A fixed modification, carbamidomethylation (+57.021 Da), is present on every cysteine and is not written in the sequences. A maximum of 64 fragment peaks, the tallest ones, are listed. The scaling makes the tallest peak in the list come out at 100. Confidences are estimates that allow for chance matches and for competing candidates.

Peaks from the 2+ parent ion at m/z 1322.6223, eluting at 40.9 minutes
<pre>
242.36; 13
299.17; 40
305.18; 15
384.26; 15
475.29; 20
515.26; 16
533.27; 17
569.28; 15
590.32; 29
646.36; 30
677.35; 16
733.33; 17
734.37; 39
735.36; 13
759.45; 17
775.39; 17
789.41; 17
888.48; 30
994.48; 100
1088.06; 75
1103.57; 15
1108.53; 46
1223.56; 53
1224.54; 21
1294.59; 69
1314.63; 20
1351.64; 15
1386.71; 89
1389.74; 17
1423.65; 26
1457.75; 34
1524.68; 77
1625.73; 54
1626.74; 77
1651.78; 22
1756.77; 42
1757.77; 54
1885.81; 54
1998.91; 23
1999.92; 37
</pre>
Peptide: IGQISFLEMTTEADNPYGSDGLASK
Confidence in the match: 99%
Modified residues: none; Chemical formula: C114H178N28O42S; Bonds covered: 16 of 24; From protein: dCTP deaminase, dUMP-forming (dcd, A0A0D8FW78); Residues: 146-170; Protein's organism: Ferrimicrobium acidiphilum; Residues whose order the peaks leave open: I1-Q3, I4-F6, P16-Y17, G21-L22, A23-K25
Interpreted peaks: 299.17 [b3], 305.18 [y3], 475.29 [y5], 590.32 [y6], 646.36 [b6], 677.35 [y7], 734.37 [y8], 759.45 [b7], 888.48 [b8], 994.48 [y10], 1108.53 [y11], 1223.56 [y12], 1294.59 [y13], 1423.65 [y14], 1524.68 [y15], 1625.73 [y16], 1626.74 [y16 M+1], 1756.77 [y17], 1757.77 [y17 M+1], 1885.81 [y18], 1998.91 [y19], 1999.92 [y19 M+1]

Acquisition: The sample material stems from Ferrimicrobium acidiphilum DSM 19497. Sample details: strain: DSM 19497; material: cells. The proteins underwent trypsin digestion. Instrument: Orbitrap Fusion; fragmentation: HCD.